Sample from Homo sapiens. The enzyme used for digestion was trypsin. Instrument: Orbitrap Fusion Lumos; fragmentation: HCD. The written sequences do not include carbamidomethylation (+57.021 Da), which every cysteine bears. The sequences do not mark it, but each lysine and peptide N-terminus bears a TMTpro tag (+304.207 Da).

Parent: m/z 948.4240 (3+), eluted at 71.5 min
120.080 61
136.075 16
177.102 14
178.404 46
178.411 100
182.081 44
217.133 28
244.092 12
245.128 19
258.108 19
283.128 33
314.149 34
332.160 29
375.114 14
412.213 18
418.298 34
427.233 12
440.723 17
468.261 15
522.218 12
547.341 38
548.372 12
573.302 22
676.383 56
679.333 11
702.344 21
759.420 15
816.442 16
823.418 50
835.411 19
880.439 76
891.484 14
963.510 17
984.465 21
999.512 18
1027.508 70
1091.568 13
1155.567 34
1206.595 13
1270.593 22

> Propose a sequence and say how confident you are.
* LEEM(+15.99)GFQDSDGDSQPFSLQETY	99%

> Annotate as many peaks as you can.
[(120.080, "F immonium"), (136.075, "Y immonium"), (182.081, "y1"), (217.133, "int(PF-28)"), (244.092, "int(QD)"), (245.128, "int(PF)"), (258.108, "int(QE)"), (283.128, "y2"), (314.149, "int(PFS-18)"), (332.160, "int(PFS)"), (375.114, "int(DSDG)"), (418.298, "b1"), (522.218, "y4-18"), (547.341, "b2"), (573.302, "int(PFSLQ)"), (676.383, "b3"), (702.344, "int(PFSLQE)"), (759.420, "b4-64"), (816.442, "b5-64"), (823.418, "b4"), (880.439, "b5"), (963.510, "b6-64"), (984.465, "y8"), (999.512, "a6"), (1027.508, "b6"), (1091.568, "b7-64"), (1155.567, "b7"), (1206.595, "b8-64"), (1270.593, "b8")]

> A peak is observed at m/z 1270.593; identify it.
m/z 1270.593 is due to b8, that is, the first 8 residues (LEEMGFQD), charge 1+.

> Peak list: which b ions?
b1, b2, b3, b4, b5, b6, b7 and b8.

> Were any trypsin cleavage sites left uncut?
None.

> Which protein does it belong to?
Septin-8 (SEPTIN8, Q92599), residues 305 to 326.